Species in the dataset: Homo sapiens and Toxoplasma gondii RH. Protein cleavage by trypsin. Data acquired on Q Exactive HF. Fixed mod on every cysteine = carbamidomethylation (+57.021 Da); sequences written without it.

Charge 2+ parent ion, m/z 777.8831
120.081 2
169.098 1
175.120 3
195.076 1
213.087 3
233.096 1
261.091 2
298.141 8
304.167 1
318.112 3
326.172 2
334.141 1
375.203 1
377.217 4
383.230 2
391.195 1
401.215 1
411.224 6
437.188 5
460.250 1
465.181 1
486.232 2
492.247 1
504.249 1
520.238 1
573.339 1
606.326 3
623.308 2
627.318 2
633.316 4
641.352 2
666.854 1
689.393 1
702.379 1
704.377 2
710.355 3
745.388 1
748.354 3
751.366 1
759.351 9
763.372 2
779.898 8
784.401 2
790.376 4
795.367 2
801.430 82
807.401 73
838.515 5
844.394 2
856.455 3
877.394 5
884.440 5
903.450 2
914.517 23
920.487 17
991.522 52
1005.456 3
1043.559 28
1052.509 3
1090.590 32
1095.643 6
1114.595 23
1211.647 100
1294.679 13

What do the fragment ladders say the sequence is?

Converting the precursor at m/z 777.8831 (2+) to neutral mass gives 1553.752 Da.

Reading from the C-terminal end, the y series starts at water plus a proton (19.018):
y1 175.120: +156.102 = R
y3 377.217: +202.097 = a gap that fits A + M, or T + T (order open)
y4 492.247: +115.030 = D
y6 710.355: +218.108 = a gap that fits A + F (order open)
y7 807.401: +97.046 = P
y8 920.487: +113.086 = L/I
y9 991.522: +71.035 = A
y10 1090.590: +99.068 = V
y12 1294.679: +204.089 = a gap that fits F + G (order open)
Subtracting the last y ion from MH+: 260.08 = a gap that fits E + M (order open)

b ions, from the N-terminus, starting at a proton (1.007):
b2 261.091: +260.084 = a gap that fits E + M (order open)
b3 318.112: +57.021 = G
b4 465.181: +147.069 = F

The steps fix (260.084 Da)GFVALP(218.108 Da)D(202.097 Da)R, where a mass stands for residues that they leave open. Each L may be isoleucine.

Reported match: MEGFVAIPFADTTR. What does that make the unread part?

260.084 Da is ME, whose residues add up to 260.083.
218.108 Da is FA, whose residues add up to 218.106.
202.097 Da is TT, whose residues add up to 202.095.
Total: 1553.755 Da calculated, 1553.752 Da from the precursor.

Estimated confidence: high
Fragment matches:
- y1, 175.120
- y3, 377.217
- y4, 492.247
- y6, 710.355
- y7, 807.401
- y8, 920.487
- y9, 991.522
- y10, 1090.590
- y12, 1294.679
- b2, 261.091
- b3, 318.112
- b4, 465.181
- y7-NH3, 790.376
- a2, 233.096
- a4, 437.188
- GFV internal, 304.167
- EGF internal, 334.141
- GFVA internal, 375.203
- imm. F, 120.081
Probable co-eluting peptide: ETLPAELPMLAVDR [z=2] - y4 460.250, y5 573.339, y6 704.377, y7 801.430, y8 914.517, y9 1043.559, y10 1114.595, y11 1211.647